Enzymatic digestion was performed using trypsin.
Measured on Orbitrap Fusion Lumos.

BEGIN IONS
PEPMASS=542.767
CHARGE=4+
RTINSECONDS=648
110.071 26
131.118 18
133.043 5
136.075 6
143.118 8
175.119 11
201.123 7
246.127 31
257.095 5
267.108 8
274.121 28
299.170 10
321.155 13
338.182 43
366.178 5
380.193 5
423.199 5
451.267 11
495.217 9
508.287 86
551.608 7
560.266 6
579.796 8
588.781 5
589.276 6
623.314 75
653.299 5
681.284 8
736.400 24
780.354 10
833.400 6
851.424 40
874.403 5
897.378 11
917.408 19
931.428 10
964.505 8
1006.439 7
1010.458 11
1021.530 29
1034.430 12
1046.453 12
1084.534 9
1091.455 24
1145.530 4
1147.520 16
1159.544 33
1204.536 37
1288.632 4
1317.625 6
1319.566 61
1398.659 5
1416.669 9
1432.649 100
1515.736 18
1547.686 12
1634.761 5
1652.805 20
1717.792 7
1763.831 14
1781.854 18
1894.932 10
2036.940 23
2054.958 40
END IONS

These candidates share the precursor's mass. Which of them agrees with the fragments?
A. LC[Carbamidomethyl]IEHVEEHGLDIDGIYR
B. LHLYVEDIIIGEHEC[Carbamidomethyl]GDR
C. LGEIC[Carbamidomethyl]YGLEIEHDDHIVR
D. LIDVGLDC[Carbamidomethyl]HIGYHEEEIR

A, i.e. LC[Carbamidomethyl]IEHVEEHGLDIDGIYR. Per candidate, the matched b and y ions number 25 for A, 2 for B, 2 for C and 2 for D.

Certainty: very strong, 99%
Peak identities: 110.071 is H immonium; 133.043 is C(cam) immonium; 136.075 is Y immonium; 175.119 is y1; 246.127 is a2; 267.108 is int EH; 274.121 is b2; 321.155 is y2-NH3; 338.182 is y2; 366.178 is int EHV; 380.193 is int IEH; 423.199 is int HGLD; 451.267 is y3; 495.217 is int EHVE; 508.287 is y4; 551.608 is y14+++; 579.796 is y10++; 623.314 is y5; 653.299 is b5; 736.400 is y6; 851.424 is y7; 964.505 is y8; 1010.458 is b8; 1021.530 is y9; 1147.520 is b9; 1204.536 is b10; 1317.625 is b11; 1398.659 is y12-H2O; 1416.669 is y12; 1432.649 is b12; 1515.736 is y13; 1652.805 is y14; 1717.792 is b15; 1763.831 is y15-H2O; 1781.854 is y15; 1894.932 is y16; 2036.940 is y17-H2O; 2054.958 is y17